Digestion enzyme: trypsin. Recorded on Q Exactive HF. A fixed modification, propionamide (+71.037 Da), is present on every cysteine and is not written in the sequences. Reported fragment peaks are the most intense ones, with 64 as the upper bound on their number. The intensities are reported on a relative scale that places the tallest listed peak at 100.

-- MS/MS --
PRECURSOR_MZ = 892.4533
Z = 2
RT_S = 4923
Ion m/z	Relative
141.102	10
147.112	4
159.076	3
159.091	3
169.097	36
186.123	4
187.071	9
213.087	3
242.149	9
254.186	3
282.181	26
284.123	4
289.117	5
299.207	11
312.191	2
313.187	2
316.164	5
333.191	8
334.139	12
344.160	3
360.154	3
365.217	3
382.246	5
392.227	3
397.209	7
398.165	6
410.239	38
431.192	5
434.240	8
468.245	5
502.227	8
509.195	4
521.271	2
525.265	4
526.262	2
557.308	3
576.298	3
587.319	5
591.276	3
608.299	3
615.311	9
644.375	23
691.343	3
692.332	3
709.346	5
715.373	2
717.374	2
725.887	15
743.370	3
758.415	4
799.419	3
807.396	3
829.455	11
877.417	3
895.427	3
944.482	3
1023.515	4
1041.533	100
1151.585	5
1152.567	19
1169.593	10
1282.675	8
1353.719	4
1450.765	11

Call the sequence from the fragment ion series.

Given a precursor m/z of 892.4533 and a charge of 2+, the neutral mass equals 1782.892 Da.

The y ladder begins at 19.018 (water plus a proton) and is read from the C-terminus:
y1 147.112: +128.094 = K
y2 333.191: +186.079 = W
y3 434.240: +101.049 = T
y5 644.375: +210.135 = a gap consistent with L/I + P
y6 758.415: +114.040 = N
y7 829.455: +71.040 = A
y8 944.482: +115.027 = D
y9 1041.533: +97.051 = P
y10 1169.593: +128.060 = Q
y11 1282.675: +113.082 = L/I
y12 1353.719: +71.044 = A
y13 1450.765: +97.046 = P
The whole peptide (MH+) lies 333.13 above the last y ion, matching a gap consistent with F + W, or M(+15.99) + W

b ions, from the N-terminus, starting at a proton (1.007):
b? 187.071: +186.064 = a gap consistent with W, or A + D, or E + G
b? 334.139: +147.068 = F
b? 431.192: +97.053 = P
b? 502.227: +71.035 = A
b? 615.311: +113.084 = L/I
b? 743.370: +128.059 = Q

What the steps support is (186.064 Da)FPALQPDAN(210.135 Da)TWK; they leave the rest open. L = Leu or Ile.

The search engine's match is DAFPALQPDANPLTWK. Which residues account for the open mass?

DA accounts for the 186.064 gap (calc. 186.064).
PL accounts for the 210.135 gap (calc. 210.137).
Its calculated mass is 1782.894 Da, and the precursor gives 1782.892.

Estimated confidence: firm, 99%
Fragment matches:
y_1: 147.112
y_2: 333.191
y_3: 434.240
y_5: 644.375
y_6: 758.415
y_7: 829.455
y_8: 944.482
y_9: 1041.533
y_9 2+: 521.271
y_10: 1169.593
y_11: 1282.675
y_12: 1353.719
y_13: 1450.765
y_13 2+: 725.887
y_14 2+: 799.419
b_2: 187.071
b_3: 334.139
b_4: 431.192
b_5: 502.227
b_6: 615.311
b_7: 743.370
y_2-NH3: 316.164
y_9-H2O: 1023.515
y_10-H2O: 1151.585
y_10-NH3: 1152.567
y_10-H2O 2+: 576.298
y_13-NH3 2+: 717.374
a_2: 159.076
a_6: 587.319
a_7: 715.373
PA-CO internal: 141.102
PA internal: 169.097
PD internal: 213.087
LQ internal: 242.149
PAL internal: 282.181
PDA internal: 284.123
PLT internal: 312.191
ALQ internal: 313.187
PDAN internal: 398.165
PALQ internal: 410.239
PDANPL internal: 608.299
immonium W: 159.091